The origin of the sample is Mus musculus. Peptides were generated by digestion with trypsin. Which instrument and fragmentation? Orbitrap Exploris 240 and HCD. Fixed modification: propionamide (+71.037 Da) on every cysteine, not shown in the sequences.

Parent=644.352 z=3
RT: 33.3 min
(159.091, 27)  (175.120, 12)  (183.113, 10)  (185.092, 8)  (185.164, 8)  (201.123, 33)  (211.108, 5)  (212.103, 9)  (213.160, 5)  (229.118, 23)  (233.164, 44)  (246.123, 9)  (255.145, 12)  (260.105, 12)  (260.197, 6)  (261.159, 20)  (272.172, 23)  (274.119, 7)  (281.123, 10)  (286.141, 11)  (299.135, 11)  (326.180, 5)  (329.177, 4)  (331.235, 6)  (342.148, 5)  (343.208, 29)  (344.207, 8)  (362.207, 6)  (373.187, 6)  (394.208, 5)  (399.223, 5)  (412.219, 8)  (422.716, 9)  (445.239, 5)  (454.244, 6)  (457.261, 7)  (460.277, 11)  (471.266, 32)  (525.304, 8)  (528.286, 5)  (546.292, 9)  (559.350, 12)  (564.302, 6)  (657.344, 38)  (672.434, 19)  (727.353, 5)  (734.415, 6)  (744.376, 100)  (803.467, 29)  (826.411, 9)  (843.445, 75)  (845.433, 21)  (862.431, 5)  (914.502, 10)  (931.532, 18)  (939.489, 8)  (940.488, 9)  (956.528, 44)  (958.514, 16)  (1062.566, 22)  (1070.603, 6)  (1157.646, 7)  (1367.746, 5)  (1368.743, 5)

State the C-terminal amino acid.
R, that is, arginine.

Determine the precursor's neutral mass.
M = (m/z − 1.00728) × 3 = 1930.034 Da.

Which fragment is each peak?
175.120	y1 +R
272.172	y2 +P
343.208	y3 +A
471.266	y4 +Q
657.344	y5 +W
329.177	y5++
744.376	y6 +S
843.445	y7 +V
956.528	y8 +L
1367.746	y12
261.159	b2 +FL
362.207	b3 +T
564.302	b5 +TT
862.431	b8 +PNS
255.145	y2-NH3
326.180	y3-NH3
454.244	y4-NH3
727.353	y6-NH3
445.239	b4-H2O
546.292	b5-H2O
233.164	a2
183.113	internal SL-H2O
185.164	internal LV-CO
201.123	internal SL
212.103	internal PN
213.160	internal LV
246.123	internal SW-CO
274.119	internal SW
281.123	internal PNS-H2O
299.135	internal PNS
373.187	internal VSW
412.219	internal PNSL
525.304	internal PNSLL
159.091	imm. W
1368.743	y12 M+1

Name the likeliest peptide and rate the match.
  FLTTTPNSLLVSWQAPR (confidence 99%)

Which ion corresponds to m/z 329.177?
The peak at m/z 329.177 belongs to y5++, i.e. the last 5 residues (WQAPR), charge 2+.

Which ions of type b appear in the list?
b2, b3, b5 and b8.